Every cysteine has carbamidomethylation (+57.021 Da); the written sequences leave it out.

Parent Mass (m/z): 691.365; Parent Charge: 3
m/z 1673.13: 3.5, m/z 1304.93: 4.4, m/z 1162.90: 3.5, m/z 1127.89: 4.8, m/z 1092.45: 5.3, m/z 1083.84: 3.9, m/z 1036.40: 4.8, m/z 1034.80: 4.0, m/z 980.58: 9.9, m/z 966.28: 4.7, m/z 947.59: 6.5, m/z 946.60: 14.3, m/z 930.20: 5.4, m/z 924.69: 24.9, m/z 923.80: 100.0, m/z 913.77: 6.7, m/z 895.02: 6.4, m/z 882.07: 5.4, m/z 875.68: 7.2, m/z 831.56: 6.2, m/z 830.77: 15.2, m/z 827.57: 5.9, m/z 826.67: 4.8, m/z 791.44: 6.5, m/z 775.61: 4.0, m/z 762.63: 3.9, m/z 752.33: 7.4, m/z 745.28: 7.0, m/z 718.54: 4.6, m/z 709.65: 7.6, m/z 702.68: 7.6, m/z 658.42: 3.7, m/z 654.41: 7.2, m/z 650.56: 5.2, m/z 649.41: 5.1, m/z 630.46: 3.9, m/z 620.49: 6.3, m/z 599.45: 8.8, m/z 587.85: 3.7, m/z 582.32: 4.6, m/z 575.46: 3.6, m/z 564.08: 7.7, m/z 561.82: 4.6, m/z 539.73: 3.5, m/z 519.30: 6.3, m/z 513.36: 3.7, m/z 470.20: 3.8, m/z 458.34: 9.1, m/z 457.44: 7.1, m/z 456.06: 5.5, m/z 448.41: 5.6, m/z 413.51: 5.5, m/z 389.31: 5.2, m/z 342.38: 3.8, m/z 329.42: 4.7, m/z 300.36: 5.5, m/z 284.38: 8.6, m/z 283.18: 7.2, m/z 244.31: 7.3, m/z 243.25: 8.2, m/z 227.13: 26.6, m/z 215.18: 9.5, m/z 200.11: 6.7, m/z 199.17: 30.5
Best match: ILGEGNAGLMGLATESTPGKR, fairly high
Calculated mass: 2071.0732 Da | Share of listed intensity explained: 47% | Bonds covered: 8 of 20 | Protein: Bromodomain-containing protein 2 (BRD2, A0A8V0XJ66) | Protein positions: 11-31 | Taxon: Gallus gallus | Precursor neutral mass: 2071.073 Da
Peak identities:
m/z 1673.13: 3.5 "?", m/z 1304.93: 4.4 "?", m/z 1162.90: 3.5 "?", m/z 1127.89: 4.8 "?", m/z 1092.45: 5.3 "?", m/z 1083.84: 3.9 "?", m/z 1036.40: 4.8 "?", m/z 1034.80: 4.0 "?", m/z 980.58: 9.9 "?", m/z 966.28: 4.7 "?", m/z 947.59: 6.5 "y9 M+1", m/z 946.60: 14.3 "y9", m/z 930.20: 5.4 "?", m/z 924.69: 24.9 "?", m/z 923.80: 100.0 "y19(2+)", m/z 913.77: 6.7 "?", m/z 895.02: 6.4 "y18(2+)", m/z 882.07: 5.4 "?", m/z 875.68: 7.2 "y8", m/z 831.56: 6.2 "?", m/z 830.77: 15.2 "y17(2+)", m/z 827.57: 5.9 "?", m/z 826.67: 4.8 "?", m/z 791.44: 6.5 "?", m/z 775.61: 4.0 "?", m/z 762.63: 3.9 "?", m/z 752.33: 7.4 "?", m/z 745.28: 7.0 "y15(2+)", m/z 718.54: 4.6 "?", m/z 709.65: 7.6 "y14(2+)", m/z 702.68: 7.6 "?", m/z 658.42: 3.7 "?", m/z 654.41: 7.2 "?", m/z 650.56: 5.2 "?", m/z 649.41: 5.1 "?", m/z 630.46: 3.9 "?", m/z 620.49: 6.3 "?", m/z 599.45: 8.8 "b13(2+)", m/z 587.85: 3.7 "?", m/z 582.32: 4.6 "?", m/z 575.46: 3.6 "?", m/z 564.08: 7.7 "b12(2+)", m/z 561.82: 4.6 "?", m/z 539.73: 3.5 "?", m/z 519.30: 6.3 "?", m/z 513.36: 3.7 "?", m/z 470.20: 3.8 "?", m/z 458.34: 9.1 "?", m/z 457.44: 7.1 "y4", m/z 456.06: 5.5 "?", m/z 448.41: 5.6 "?", m/z 413.51: 5.5 "?", m/z 389.31: 5.2 "?", m/z 342.38: 3.8 "y3-H2O", m/z 329.42: 4.7 "?", m/z 300.36: 5.5 "?", m/z 284.38: 8.6 "b3", m/z 283.18: 7.2 "?", m/z 244.31: 7.3 "?", m/z 243.25: 8.2 "?", m/z 227.13: 26.6 "b2", m/z 215.18: 9.5 "?", m/z 200.11: 6.7 "?", m/z 199.17: 30.5 "a2"

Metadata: Sample origin: Gallus gallus. SILAC labelling (Arg10, Lys8), chromosome scaffold isolation; LC-MS/MS on LTQ Orbitrap Velos with CID and ion trap MS2. Proteins were cut into peptides with trypsin. Instrument used: LTQ Orbitrap Velos. Fragment tolerance: 0.5 m/z.